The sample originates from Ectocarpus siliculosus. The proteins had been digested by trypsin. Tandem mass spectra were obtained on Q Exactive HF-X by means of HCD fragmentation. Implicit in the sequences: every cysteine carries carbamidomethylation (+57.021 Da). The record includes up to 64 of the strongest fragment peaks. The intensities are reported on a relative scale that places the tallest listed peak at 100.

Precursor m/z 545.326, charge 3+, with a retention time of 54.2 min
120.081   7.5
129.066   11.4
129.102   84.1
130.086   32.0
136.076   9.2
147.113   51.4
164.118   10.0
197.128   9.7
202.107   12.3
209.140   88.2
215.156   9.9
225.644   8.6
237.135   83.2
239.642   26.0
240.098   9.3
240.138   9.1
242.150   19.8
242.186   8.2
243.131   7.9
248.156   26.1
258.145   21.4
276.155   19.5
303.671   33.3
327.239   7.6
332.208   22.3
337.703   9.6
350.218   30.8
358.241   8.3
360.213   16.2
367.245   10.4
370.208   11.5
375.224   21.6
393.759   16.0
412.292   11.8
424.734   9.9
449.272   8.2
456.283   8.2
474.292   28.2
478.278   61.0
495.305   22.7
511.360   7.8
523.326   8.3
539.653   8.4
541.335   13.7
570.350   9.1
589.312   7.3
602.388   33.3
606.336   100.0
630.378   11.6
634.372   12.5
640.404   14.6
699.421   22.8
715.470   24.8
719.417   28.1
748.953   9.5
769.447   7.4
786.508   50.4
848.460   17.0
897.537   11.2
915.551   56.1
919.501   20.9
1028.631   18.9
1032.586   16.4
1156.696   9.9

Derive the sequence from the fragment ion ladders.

The precursor m/z of 545.326 at charge 3+ translates to a neutral mass of 1632.956 Da.

The y-ion series, read from the C-terminus, with a start of 19.018 (water plus a proton):
y1 147.113: +128.095 = K
y2 276.155: +129.042 = E
y3 375.224: +99.069 = V
y4 474.292: +99.068 = V
y5 602.388: +128.096 = K
y6 715.470: +113.082 = L/I
y7 786.508: +71.038 = A
y8 915.551: +129.043 = E
y9 1028.631: +113.080 = L/I
y10 1156.696: +128.065 = Q
Final y -> MH+: 477.27 = a gap of unknown composition

b ladder, read from the N-terminal end, beginning with a proton (1.007):
b2 237.135: +236.128 = a gap that could be H + V
b3 350.218: +113.083 = L/I
b4 478.278: +128.060 = Q
b5 606.336: +128.058 = Q
b6 719.417: +113.081 = L/I
b7 848.460: +129.043 = E
b8 919.501: +71.041 = A
b9 1032.586: +113.085 = L/I

Result: [236.128]LQQLEALKVVEK, incomplete where a mass is shown. Each L may be isoleucine.

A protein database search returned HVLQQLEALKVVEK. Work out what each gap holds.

236.128 Da is HV, whose residues add up to 236.127.
The whole peptide comes to 1632.956 Da, against 1632.956 measured.

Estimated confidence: almost certain, 99%
Labelled peaks:
606.336,b5
209.140,a2
129.102,y1-H2O
237.135,b2
478.278,b4
915.551,y8
147.113,y1
786.508,y7
602.388,y5
303.671,b5^2+
130.086,y1-NH3
350.218,b3
474.292,y4
719.417,b6
239.642,b4^2+
715.470,y6
699.421,y12^2+
332.208,b3-H2O
375.224,y3
258.145,y2-H2O
919.501,b8
242.150,int(LQ)
276.155,y2
1028.631,y9
848.460,b7
1032.586,b9
360.213,b6^2+
393.759,y7^2+
634.372,y11-NH3^2+
412.292,int(ALKV)
630.378,b11^2+
370.208,int(LQQ)
897.537,y8-H2O
424.734,b7^2+
1156.696,y10
748.953,y13^2+
539.653,precursor-NH3^3+
358.241,y6^2+
449.272,y8-H2O^2+
242.186,int(LK)
456.283,y4-H2O
327.239,int(KVV)
589.312,b5-NH3